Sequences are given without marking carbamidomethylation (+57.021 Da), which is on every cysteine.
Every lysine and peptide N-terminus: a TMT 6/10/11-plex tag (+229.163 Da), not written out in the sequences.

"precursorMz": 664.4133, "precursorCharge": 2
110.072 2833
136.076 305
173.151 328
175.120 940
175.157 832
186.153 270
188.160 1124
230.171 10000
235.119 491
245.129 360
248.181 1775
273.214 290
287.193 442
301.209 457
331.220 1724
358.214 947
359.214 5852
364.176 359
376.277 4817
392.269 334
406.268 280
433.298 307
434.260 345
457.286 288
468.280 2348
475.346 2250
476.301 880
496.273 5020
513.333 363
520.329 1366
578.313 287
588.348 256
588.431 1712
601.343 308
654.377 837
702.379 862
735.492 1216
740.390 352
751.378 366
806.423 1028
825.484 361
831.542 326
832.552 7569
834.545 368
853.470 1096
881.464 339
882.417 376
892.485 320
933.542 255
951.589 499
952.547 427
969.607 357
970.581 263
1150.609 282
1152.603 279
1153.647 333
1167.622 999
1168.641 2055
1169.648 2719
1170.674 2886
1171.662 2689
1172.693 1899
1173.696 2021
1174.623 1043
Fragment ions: whole tag = 230.171, y5 = 832.552, b1 = 359.214, b2 = 496.273, y1 = 376.277, Imm-H = 110.072, a2 = 468.280, y2 = 475.346, a1 = 331.220, y3 = 588.431, y4 = 735.492, b5 = 853.470, int PFL = 358.214, int HP = 235.119, b6 = 952.547, a5 = 825.484, int PF = 245.129, y6 = 969.607, b4 = 740.390
Likeliest peptide: EHPFLVK [0.99]
Mods: only the fixed ones | Chemical formula: C58[13C]8H104N12[15N]2O14 | Theoretical neutral mass: 1326.8066 Da | Precursor mass error: +4.1 ppm | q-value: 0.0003 | Source protein: DNA-dependent protein kinase catalytic subunit (PRKDC, P78527) | Neutral mass: 1326.812 Da | Order taken from the database: none

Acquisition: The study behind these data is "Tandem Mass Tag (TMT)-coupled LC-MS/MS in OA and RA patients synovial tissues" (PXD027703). Taxon: Homo sapiens. Sample conditions: run type: fraction series; material: synovial tissue; mixed groups: rheumatoid arthritis pools and osteoarthritis pools; extract: high pH reversed-phase peptide fraction. Proteolytic enzyme: trypsin. Measured on Q Exactive (HCD).